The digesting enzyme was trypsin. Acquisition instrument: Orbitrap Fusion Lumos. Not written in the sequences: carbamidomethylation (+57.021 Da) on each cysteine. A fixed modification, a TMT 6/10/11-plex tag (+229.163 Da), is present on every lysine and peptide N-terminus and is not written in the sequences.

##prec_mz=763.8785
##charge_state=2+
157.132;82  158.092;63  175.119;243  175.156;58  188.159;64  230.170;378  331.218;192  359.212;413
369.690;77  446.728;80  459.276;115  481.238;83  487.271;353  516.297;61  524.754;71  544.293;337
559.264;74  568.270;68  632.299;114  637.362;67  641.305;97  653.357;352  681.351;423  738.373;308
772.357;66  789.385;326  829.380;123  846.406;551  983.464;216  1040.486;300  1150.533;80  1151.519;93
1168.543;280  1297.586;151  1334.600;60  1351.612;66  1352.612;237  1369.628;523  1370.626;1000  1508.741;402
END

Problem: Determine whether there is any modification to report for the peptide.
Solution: No, none to report.

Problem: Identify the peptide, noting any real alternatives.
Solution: EQGHGPGSSSQAR
Est. probability: 0.99
Close rivals: none close

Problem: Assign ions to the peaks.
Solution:
| m/z | ion |
|---|---|
| 175.119 | y1 |
| 789.385 | y8 |
| 846.406 | y9 |
| 983.464 | y10 |
| 1040.486 | y11 |
| 1168.543 | y12 |
| 359.212 | b1 |
| 487.271 | b2 |
| 544.293 | b3 |
| 681.351 | b4 |
| 738.373 | b5 |
| 446.728 | b7^2 |
| 641.305 | b11^2 |
| 158.092 | y1-17 |
| 772.357 | y8-17 |
| 829.380 | y9-17 |
| 1150.533 | y12-18 |
| 1151.519 | y12-17 |
| 481.238 | b8-18^2 |
| 524.754 | b9-18^2 |
| 568.270 | b10-18^2 |
| 632.299 | b11-18^2 |
| 331.218 | a1 |
| 459.276 | a2 |
| 516.297 | a3 |
| 653.357 | a4 |
| 230.170 | intact tag |

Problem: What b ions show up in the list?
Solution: b1, b2, b3, b4, b5, b7 and b11.

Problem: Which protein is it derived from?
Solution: Insulin-like growth factor 2 mRNA-binding protein 2 (Igf2bp2, Q5SF07), residues 171 to 183.

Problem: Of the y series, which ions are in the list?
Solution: y1, y8, y9, y10, y11 and y12.

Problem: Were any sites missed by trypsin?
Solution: No missed sites.